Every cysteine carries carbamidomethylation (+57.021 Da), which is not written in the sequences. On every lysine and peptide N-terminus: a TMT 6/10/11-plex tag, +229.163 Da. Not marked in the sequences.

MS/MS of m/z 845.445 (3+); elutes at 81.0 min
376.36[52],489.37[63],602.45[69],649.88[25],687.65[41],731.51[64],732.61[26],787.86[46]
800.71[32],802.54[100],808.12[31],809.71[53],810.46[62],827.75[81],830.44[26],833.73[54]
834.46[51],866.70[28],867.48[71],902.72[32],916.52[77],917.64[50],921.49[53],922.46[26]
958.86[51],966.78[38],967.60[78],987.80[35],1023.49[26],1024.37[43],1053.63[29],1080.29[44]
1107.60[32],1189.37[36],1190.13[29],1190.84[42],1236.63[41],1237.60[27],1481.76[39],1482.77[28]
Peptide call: LAFSCIWEMNHNAEILK [very high]
Theoretical neutral mass: 2533.3227 Da | Bonds covered: 11 of 16 | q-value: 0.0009 | Source protein: Exosome complex exonuclease RRP44 (Dis3, Q9CSH3) | Protein positions: 558-574 | Observed mass: 2533.313 Da | Residues the ladder does not order: L1-F3, S4-I6, M9-N10
Marked peaks:
  376.36 y1 +K
  489.37 y2 +L
  602.45 y3 +I
  731.51 y4 +E
  802.54 y5 +A
  916.52 y6 +N
  1053.63 y7 +H
  649.88 y9^2 +MN
  987.80 y14^2
  921.49 b6
  1107.60 b7 +W
  1236.63 b8 +E
  1481.76 b10 +MN
  809.71 b11^2 +H
  866.70 b12^2 +N
  902.72 b13^2 +A
  966.78 b14^2 +E
  1023.49 b15^2 +I
  1080.29 b16^2 +L
  732.61 y4 M+1
  917.64 y6 M+1
  922.46 b6 M+1
  1237.60 b8 M+1
  1482.77 b10 M+1

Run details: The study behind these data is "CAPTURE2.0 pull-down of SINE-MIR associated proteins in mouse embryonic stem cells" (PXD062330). Taxonomy: Mus musculus. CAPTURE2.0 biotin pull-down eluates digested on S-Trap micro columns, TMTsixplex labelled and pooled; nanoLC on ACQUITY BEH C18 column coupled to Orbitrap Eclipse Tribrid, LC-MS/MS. The proteins underwent trypsin digestion. Note that the data were acquired on Orbitrap Eclipse with CID fragmentation. Fragment tolerance: 0.5 m/z.